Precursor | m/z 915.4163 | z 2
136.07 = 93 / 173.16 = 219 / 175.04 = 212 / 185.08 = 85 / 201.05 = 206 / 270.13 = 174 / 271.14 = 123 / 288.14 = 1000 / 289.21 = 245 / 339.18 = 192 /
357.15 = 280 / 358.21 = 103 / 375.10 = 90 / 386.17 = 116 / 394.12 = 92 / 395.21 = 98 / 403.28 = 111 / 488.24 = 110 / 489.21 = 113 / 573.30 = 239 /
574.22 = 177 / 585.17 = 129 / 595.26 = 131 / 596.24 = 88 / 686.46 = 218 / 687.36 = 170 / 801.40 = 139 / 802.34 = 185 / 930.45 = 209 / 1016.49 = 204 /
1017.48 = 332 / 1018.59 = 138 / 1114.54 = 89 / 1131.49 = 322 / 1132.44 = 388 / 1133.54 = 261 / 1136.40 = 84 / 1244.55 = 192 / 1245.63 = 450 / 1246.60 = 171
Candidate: SLS(ph)SMLDSQDLGLDIR, probability 75%; else SLSS(ph)MLDSQDLGLDIR, probability 20%
The peaks do not settle the modification site.
Peak labels (best match): 175.04 = y1+ | 288.14 = y2+ | 403.28 = y3+ | 573.30 = y5+ | 686.46 = y6+ | 801.40 = y7+ | 1016.49 = y9+ | 1131.49 = y10+ | 1244.55 = y11+ | 201.05 = b2+ | 386.17 = y3-NH3+ | 1114.54 = y10-NH3+ | 357.15 = b4-H3PO4+ | 488.24 = b5-H3PO4+ | 173.16 = a2+ | 270.13 = b3-H3PO4+ or y2-H2O+

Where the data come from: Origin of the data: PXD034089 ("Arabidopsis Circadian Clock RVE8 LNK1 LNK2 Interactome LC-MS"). This sample is of Arabidopsis thaliana origin. Recorded for this sample: material: seedlings; medium: half-strength Murashige and Skoog agar with 1% sucrose; setting: 12 h light:12 h dark, 22 °C. Instrument of acquisition: Orbitrap Fusion Lumos. Expect fragment mass errors of up to 0.5 m/z.